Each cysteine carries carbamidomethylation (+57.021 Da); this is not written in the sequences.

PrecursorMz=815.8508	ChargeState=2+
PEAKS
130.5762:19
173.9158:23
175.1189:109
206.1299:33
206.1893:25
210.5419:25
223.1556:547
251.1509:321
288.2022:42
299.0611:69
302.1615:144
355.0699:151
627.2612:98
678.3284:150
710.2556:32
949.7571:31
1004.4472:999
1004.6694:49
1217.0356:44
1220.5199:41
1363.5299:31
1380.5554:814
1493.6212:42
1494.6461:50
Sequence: HICTDPNDCTELR
Reliability: 0.99
Modified residues: only the fixed ones
Elemental formula: C64H103N21O25S2
Theoretical neutral mass: 1629.6875 Da
Intensity explained: 82%
Backbone bonds with an ion: 7 of 12
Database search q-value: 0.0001
Protein's organism: Trichoplusia ni
Neutral mass: 1629.687 Da
Interpreted peaks: 1004.4472 (y8) | 1380.5554 (y11) | 223.1556 (a2) | 251.1509 (b2) | 678.3284 (y5) | 175.1189 (y1) | 627.2612 (b5) | 1493.6212 (y12) | 288.2022 (y2) | 1220.5199 (y10) | 1363.5299 (y11-NH3)

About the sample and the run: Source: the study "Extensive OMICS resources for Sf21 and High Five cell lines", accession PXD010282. Species listed for the study: Spodoptera frugiperda and Trichoplusia ni. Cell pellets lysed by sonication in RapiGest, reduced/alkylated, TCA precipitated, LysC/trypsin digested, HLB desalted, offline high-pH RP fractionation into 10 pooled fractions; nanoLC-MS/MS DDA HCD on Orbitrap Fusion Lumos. Experimental condition: strain: High Five; material: cells; extract: tryptic peptides, high pH reversed-phase prefractionated; method: MaxQuant Andromeda peak list, HCD FTMS. The proteins were cleaved with trypsin. The software merged each recognised isotope cluster into one peak at charge 1.